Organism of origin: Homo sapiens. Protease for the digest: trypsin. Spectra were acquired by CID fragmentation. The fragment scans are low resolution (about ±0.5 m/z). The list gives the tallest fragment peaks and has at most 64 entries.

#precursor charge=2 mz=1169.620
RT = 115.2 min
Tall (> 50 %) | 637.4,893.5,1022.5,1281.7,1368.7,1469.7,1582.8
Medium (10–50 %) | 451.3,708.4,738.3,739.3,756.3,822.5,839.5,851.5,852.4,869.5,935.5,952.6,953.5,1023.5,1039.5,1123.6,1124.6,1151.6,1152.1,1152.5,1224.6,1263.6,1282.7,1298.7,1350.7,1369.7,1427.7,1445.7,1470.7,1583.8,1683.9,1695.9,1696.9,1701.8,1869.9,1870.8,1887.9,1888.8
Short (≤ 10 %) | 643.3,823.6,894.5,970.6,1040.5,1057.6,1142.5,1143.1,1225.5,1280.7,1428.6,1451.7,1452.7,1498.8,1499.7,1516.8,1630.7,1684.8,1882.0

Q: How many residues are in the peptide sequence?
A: A total of 18 residues.

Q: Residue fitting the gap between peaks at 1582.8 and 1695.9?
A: It works out to 113.1, which fits leucine or isoleucine (L/I) (residue mass 113.1).

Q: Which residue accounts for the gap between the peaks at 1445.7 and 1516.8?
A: The interval measures 71.1 and matches alanine (A), residue mass 71.0.

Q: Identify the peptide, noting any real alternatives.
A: INTQWLLTSGTTEANAWK[+304.2071]
Confidence: 0.99

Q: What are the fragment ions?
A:
451.3	y1
637.4	y2
643.3	b5
708.4	y3
738.3	b6-18
756.3	b6
822.5	y4
823.6	y4 iso1
851.5	b7-18
852.4	b7-17
869.5	b7
893.5	y5
894.5	y5 iso1
952.6	b8-18
953.5	b8-17
970.6	b8
1022.5	y6
1023.5	y6 iso1
1039.5	b9-18
1057.6	b9
1123.6	y7
1124.6	y7 iso1
1224.6	y8
1225.5	y8 iso1
1263.6	y9-18
1281.7	y9
1282.7	y9 iso1
1298.7	b12-18
1350.7	y10-18
1368.7	y10
1369.7	y10 iso1
1427.7	b13-18
1445.7	b13
1451.7	y11-18
1469.7	y11
1470.7	y11 iso1
1498.8	b14-18
1499.7	b14-17
1516.8	b14
1582.8	y12
1583.8	y12 iso1
1630.7	b15
1683.9	b16-18
1695.9	y13
1696.9	y13 iso1
1701.8	b16
1869.9	b17-18
1882.0	y14
1887.9	b17
1888.8	b17 iso1

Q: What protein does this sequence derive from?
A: Streptavidin (P22629, Streptomyces avidinii), residues 128 to 145.

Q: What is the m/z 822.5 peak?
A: m/z 822.5 is labelled y4, which refers to the last 4 residues (NAWK), charge 1+.

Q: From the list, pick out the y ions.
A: y1, y2, y3, y4, y5, y6, y7, y8, y9, y10, y11, y12, y13 and y14.

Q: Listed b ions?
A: b5, b6, b7, b8, b9, b13, b14, b15, b16 and b17.